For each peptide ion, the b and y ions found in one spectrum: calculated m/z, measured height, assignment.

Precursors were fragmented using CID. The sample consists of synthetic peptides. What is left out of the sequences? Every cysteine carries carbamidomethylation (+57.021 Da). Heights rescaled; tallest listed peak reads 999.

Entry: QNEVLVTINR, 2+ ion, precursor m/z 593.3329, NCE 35
175.119	20	y1
243.109	280	b2
289.162	20	y2
301.685	20	y5++
372.151	10	b3
402.246	20	y3
407.761	80	y7++
471.220	110	b4
472.282	999	y8++
503.294	40	y4
529.304	60	y9++
584.304	969	b5
683.372	40	b6
784.420	90	b7
814.515	30	y7
897.504	10	b8
943.557	569	y8
1011.547	30	b9
1057.600	100	y9

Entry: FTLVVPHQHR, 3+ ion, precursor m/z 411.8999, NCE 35
249.123	230	b2
289.151	10	y4++
312.178	20	y2
337.678	120	y5++
362.207	10	b3
387.212	120	y6++
397.732	10	b7++
436.746	280	y7++
440.236	10	y3
461.276	20	b4
493.288	999	y8++
543.812	150	y9++
674.348	50	y5

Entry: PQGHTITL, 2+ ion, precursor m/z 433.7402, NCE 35
132.102	50	y1
226.119	50	b2
233.150	899	y2
261.127	30	b5++
317.669	190	b6++
346.234	130	y3
368.193	999	b7++
385.214	30	y7++
420.199	130	b4
447.281	20	y4
521.247	90	b5
584.340	10	y5
634.331	889	b6
641.362	70	y6
735.378	100	b7
769.420	10	y7

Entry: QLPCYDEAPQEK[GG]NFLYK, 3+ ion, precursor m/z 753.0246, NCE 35
242.150	80	b2
310.176	40	y2
640.835	480	y9++
676.354	360	y10++
684.372	40	y5
740.875	160	y11++
798.389	80	y12++
879.920	160	y13++
926.509	40	y6
959.936	360	y14++
1008.462	999	y15++
1055.552	40	y7

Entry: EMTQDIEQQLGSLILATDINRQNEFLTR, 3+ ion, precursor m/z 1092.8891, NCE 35
454.235	20	y7++
536.319	10	y4
589.307	20	y9++
605.224	10	b5
645.849	40	y10++
703.363	30	y11++
718.308	30	b6
753.887	70	y12++
789.405	130	y13++
845.947	160	y14++
847.350	60	b7
902.489	90	y15++
959.031	50	y16++
975.409	20	b8
1002.547	40	y17++
1031.058	509	y18++
1151.629	300	y20++
1215.659	390	y21++
1216.551	160	b10
1273.573	20	b11
1280.180	999	y22++
1290.691	20	y10
1336.722	240	y23++
1394.235	370	y24++
1508.789	60	y26++